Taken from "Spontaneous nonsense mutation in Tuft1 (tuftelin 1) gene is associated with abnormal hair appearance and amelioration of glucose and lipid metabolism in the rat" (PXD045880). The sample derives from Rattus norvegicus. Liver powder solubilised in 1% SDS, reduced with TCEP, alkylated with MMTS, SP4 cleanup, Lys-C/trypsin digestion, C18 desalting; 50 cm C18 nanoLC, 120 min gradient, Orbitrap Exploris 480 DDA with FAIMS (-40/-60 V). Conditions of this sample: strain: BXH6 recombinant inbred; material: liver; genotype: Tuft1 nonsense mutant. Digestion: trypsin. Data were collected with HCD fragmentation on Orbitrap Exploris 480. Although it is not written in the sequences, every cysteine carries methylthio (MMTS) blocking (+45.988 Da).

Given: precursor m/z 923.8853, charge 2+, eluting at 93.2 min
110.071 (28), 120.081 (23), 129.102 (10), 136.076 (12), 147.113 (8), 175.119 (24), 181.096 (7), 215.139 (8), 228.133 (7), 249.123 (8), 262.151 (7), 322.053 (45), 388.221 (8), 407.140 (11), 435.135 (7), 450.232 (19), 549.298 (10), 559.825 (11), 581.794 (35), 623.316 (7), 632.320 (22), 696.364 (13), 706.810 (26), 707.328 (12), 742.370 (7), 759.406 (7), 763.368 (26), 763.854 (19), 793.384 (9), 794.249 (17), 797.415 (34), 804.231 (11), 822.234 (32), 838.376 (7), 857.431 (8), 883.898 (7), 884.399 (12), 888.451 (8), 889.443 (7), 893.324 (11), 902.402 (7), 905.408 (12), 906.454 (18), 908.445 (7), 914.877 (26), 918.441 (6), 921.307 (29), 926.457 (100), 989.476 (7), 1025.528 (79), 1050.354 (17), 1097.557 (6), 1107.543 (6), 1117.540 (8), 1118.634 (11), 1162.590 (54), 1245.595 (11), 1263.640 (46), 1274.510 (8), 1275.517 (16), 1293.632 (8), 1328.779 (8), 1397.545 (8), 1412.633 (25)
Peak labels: 175.119: y1 +R, 450.232: y4 +SST, 549.298: y5 +V, 696.364: y6 +F, 797.415: y7 +T, 926.457: y8 +E, 1025.528: y9 +V, 1162.590: y10 +H, 581.794: y10²⁺, 1263.640: y11 +T, 632.320: y11²⁺, 1412.633: y12 +C, 706.810: y12²⁺, 763.368: y13²⁺ +L, 322.053: b3 +CGD, 435.135: b4 +L, 822.234: b7 +CTH, 921.307: b8 +V, 1050.354: b9 +E, 1397.545: b12 +TFV, 908.445: y8-H2O, 623.316: y11-H2O²⁺, 804.231: b7-H2O, 407.140: a4, 794.249: a7, 914.877: precursor-H2O²⁺, 249.123: int TF, 110.071: imm H, 120.081: imm F
Putative peptide: CGDLCTHVETFVSSTR
Assignment confidence: confident, 99%
Modifications: only the fixed ones; Chemical formula: C74H119N21O26S4; Theoretical neutral mass: 1845.7518 Da; Precursor error: +2.3 ppm; Bonds covered: 11 of 15; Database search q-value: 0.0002; Organism: Rattus norvegicus; Residues whose order the peaks leave open: C1-D3, S13-T15